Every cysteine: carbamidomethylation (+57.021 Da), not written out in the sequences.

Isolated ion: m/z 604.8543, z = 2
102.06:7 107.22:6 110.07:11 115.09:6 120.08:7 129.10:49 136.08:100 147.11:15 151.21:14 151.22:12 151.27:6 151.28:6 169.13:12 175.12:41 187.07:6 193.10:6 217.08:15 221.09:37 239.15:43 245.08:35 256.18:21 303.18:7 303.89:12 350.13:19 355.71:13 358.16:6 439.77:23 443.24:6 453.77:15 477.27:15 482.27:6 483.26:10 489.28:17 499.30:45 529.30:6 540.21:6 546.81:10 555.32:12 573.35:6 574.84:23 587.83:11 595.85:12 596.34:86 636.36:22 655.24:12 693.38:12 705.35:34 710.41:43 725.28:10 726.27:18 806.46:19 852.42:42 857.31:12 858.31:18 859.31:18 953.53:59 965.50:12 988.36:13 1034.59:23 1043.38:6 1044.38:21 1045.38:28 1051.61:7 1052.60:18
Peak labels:
175.12  y1 +R
303.18  y3 +AG
499.30  y5 +PV
636.36  y6 +H
806.46  y8 +GI
953.53  y9 +F
477.27  y9²⁺
555.32  y10²⁺ +R
256.18  b2 +VR
573.35  b5 +FGI
710.41  b6 +H
355.71  b6²⁺
453.77  b8²⁺ +PV
489.28  b9²⁺ +A
1034.59  b10 +G
482.27  y5-NH3
546.81  y10-NH3²⁺
239.15  b2-NH3
443.24  b4-NH3
693.38  b6-NH3
595.85  p-H2O²⁺
596.34  p-NH3²⁺
110.07  imm. H
120.08  imm. F
Top candidate: VRFGIHPVAGR [99%]
Modifications: none
Chemical formula: C55H89N19O12
Cleavages seen: 8 of 10
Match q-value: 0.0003
Organism: Homo sapiens
Residues whose order the peaks leave open: G4-I5, P7-V8

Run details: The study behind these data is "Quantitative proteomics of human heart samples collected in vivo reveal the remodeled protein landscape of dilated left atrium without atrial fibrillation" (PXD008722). The biological source of the sample is Homo sapiens. Sample conditions: material: right atrium biopsy; clinical group: mitral valve regurgitation; fraction: 6. Protease used: trypsin. Data were collected with HCD fragmentation on Q Exactive.